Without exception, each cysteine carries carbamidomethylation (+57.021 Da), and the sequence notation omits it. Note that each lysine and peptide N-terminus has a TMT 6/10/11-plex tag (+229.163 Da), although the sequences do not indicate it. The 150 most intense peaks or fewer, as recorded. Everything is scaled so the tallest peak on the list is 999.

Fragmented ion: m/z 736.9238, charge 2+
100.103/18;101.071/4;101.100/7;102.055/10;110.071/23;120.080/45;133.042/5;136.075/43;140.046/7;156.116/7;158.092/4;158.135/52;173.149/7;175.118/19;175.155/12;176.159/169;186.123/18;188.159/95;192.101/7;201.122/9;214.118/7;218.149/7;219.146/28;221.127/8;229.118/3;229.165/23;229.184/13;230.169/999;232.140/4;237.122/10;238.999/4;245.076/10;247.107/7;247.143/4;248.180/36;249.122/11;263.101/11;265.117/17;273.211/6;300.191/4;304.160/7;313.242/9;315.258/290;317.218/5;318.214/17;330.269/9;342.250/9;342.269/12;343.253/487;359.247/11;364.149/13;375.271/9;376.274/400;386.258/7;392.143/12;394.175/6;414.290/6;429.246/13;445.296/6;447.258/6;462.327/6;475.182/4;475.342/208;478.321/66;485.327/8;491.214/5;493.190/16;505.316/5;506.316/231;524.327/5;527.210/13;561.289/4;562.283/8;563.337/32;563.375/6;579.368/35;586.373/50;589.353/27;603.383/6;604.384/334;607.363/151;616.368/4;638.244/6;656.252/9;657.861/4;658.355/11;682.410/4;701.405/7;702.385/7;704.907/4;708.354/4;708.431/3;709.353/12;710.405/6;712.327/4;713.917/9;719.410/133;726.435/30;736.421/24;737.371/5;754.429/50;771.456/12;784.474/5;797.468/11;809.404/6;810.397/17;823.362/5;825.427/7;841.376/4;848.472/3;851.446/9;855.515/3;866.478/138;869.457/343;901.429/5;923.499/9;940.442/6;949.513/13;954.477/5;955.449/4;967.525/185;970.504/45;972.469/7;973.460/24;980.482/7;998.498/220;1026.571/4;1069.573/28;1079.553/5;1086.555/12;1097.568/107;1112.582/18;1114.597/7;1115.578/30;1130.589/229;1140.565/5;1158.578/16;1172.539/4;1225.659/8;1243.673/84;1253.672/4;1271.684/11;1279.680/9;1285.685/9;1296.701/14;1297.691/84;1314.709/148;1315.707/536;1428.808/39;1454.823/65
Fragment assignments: [(230.169, "intact tag"), (343.253, "b(1)"), (376.274, "y(1)"), (869.457, "b(5)"), (604.384, "y(3)"), (315.258, "a(1)"), (506.316, "b(2)"), (1130.589, "y(7)"), (998.498, "b(6)"), (475.342, "y(2)"), (967.525, "y(6)"), (607.363, "b(3)"), (866.478, "y(5)"), (719.410, "y(4)"), (1097.568, "b(7)"), (478.321, "a(2)"), (586.373, "y(3)-H2O"), (754.429, "b(4)"), (970.504, "a(6)"), (120.080, "Imm-F"), (136.075, "Imm-Y"), (579.368, "a(3)"), (726.435, "a(4)"), (1069.573, "a(7)"), (589.353, "b(3)-H2O"), (1112.582, "y(7)-H2O"), (265.117, "int(YT)"), (493.190, "int(TFDE)"), (527.210, "int(YTFD)"), (364.149, "int(TFD)"), (949.513, "y(6)-H2O"), (392.143, "int(FDE)"), (263.101, "int(FD)"), (249.122, "int(TF)"), (359.247, "y(1)-NH3"), (245.076, "int(DE)"), (237.122, "int(YT-CO)"), (102.055, "Imm-E"), (851.446, "b(5)-H2O"), (201.122, "int(EV-CO)"), (221.127, "int(TF-CO)"), (980.482, "b(6)-H2O"), (702.385, "y(4)-NH3"), (247.107, "int(YT-H2O)"), (701.405, "y(4)-H2O"), (491.214, "int(FDEV)"), (1079.553, "b(7)-H2O"), (848.472, "y(5)-H2O"), (229.118, "int(EV)")]
Best hit: LYTFDEVK - confident
Molecular formula: C64[13C]8H111N11[15N]2O19; Calculated monoisotopic mass: 1471.8328 Da; Share of listed intensity explained: 71%; Source protein: Cytochrome b5 (NEMVEDRAFT_v1g107007, A7S6Y9); Protein positions: 9-16; Measured neutral mass: 1471.833 Da; Residues the ladder does not order: none

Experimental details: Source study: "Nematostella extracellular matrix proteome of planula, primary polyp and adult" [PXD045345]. Material from Nematostella vectensis was analysed. Recorded for this sample: material: decellularized mesoglea (extracellular matrix). Proteolysis was carried out with trypsin. Spectrometer: Q Exactive.